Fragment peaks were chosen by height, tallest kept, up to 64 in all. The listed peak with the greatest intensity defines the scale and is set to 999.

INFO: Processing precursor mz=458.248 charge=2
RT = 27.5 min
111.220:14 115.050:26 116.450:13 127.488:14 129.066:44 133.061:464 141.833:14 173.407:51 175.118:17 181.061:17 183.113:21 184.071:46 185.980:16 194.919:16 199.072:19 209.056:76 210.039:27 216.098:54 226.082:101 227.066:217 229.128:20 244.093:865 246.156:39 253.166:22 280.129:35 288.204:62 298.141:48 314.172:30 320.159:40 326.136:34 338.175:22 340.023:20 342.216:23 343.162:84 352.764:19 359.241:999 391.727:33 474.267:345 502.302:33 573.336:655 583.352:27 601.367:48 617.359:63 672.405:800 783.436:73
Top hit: DQVVDLRA, probability 99%
Modified residues: none | Intensity explained: 77% | Backbone bonds with an ion: 5 of 7
What each peak is:
- 246.16: y2
- 359.24: y3
- 474.27: y4
- 573.34: y5
- 672.41: y6
- 244.09: b2
- 343.16: b3
- 229.13: y2-NH3
- 342.22: y3-NH3
- 783.44: y7-NH3
- 391.73: y7-H2O(2+)
- 226.08: b2-H2O
- 227.07: b2-NH3
- 326.14: b3-NH3
- 216.10: a2
- 314.17: VVD internal

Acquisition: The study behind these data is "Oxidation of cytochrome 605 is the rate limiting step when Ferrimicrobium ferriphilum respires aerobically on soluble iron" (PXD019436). The sample was prepared from Ferrimicrobium acidiphilum DSM 19497. Experimental condition: strain: DSM 19497; material: cells. Digest: trypsin. Acquired on Orbitrap Fusion with HCD.